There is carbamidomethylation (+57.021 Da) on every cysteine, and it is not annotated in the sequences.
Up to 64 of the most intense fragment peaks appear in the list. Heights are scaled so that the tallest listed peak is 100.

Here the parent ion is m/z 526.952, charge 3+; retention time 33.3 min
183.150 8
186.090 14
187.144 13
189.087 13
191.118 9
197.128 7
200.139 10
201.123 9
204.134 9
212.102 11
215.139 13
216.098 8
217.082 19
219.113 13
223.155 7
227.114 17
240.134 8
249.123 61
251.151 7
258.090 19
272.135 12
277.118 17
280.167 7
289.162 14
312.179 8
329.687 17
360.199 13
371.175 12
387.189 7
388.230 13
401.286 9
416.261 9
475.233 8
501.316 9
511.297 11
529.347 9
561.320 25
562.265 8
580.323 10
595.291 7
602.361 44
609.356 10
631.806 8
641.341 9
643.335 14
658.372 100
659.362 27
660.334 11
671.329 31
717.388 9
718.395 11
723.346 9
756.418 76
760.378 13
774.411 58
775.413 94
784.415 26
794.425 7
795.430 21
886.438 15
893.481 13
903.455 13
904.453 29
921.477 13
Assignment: SRPLGCLHPCILR
Conf.: 0.99
Mods: only the fixed ones
Chemical formula: C67H115N23O17S2
Theoretical neutral mass: 1577.8283 Da
Observed mass: 1577.834 Da
Order not shown by the fragments: S1-G5, I11-R13
Annotated peaks:
| m/z | ion |
|---|---|
| 401.29 | y3 |
| 561.32 | y4 |
| 658.37 | y5 |
| 329.69 | y5²⁺ |
| 795.43 | y6 |
| 511.30 | b5 |
| 671.33 | b6 |
| 784.42 | b7 |
| 921.48 | b8 |
| 641.34 | y5-NH3 |
| 227.11 | b2-NH3 |
| 903.46 | b8-H2O |
| 904.45 | b8-NH3 |
| 643.34 | a6 |
| 756.42 | a7 |
| 893.48 | a8 |
| 371.18 | int(PCI) |
Another precursor seems to contribute: FEGDTLVNR/2 at m/z 525.76, with b2 277.12, y2 289.16, y3 388.23, y4 501.32, y5 602.36, y6 717.39, y7 774.41

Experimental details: This one is from Homo sapiens. Sample details: material: cells (anti-HA immunoprecipitate); genotype: HA-iRhom2 wild type; treatment: KRAS G12V expression; medium: DMEM high glucose with 10% FBS; extract: anti-HA pull-down, on-bead tryptic digest. Digestion protease: trypsin. Note that the data were acquired on Q Exactive with HCD fragmentation.